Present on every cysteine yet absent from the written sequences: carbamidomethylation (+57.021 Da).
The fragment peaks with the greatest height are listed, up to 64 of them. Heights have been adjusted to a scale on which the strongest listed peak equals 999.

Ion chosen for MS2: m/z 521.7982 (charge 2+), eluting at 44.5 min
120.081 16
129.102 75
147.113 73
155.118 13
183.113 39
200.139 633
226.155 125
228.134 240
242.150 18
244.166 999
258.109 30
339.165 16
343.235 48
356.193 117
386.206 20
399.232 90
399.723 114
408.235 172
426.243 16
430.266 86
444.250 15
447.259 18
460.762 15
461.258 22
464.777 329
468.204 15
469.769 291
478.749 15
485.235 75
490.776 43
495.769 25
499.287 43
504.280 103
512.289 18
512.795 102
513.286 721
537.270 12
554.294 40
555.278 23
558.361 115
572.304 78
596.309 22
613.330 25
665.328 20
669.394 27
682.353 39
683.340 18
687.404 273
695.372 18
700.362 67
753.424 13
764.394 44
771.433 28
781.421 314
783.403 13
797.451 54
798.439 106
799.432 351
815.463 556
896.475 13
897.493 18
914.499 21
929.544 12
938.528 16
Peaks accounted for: y1 (147.11); y2 (244.17); y3 (343.24); y4 (430.27); y5 (558.36); y6 (687.40); y7 (815.46); y7++ (408.24); y8++ (464.78); b2 (228.13); b3 (356.19); b4 (485.24); b5 (613.33); b6 (700.36); b7 (799.43); y1-H2O (129.10); y2-H2O (226.16); y6-H2O (669.39); y7-H2O (797.45); y7-NH3 (798.44); y7-H2O++ (399.23); y7-NH3++ (399.72); b3-NH3 (339.17); b5-NH3 (596.31); b6-H2O (682.35); b6-NH3 (683.34); b7-H2O (781.42); a2 (200.14); a7 (771.43); p-H2O++ (512.80); p-NH3++ (513.29); int. LQ (242.15); int. QE (258.11); int. QEK (386.21); int. LQEK (499.29)
Leading candidate: NLQEKSVPK
Match confidence: 99%
PTMs: none; Elemental formula: C45H79N13O15; Monoisotopic mass: 1041.5819 Da; Precursor error: -0.0 ppm; Share of listed intensity explained: 86%; Bonds covered: 8 of 8

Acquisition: Sample conditions: run type: standard. Fragmentation was done with HCD. Origin: chemical peptide synthesis.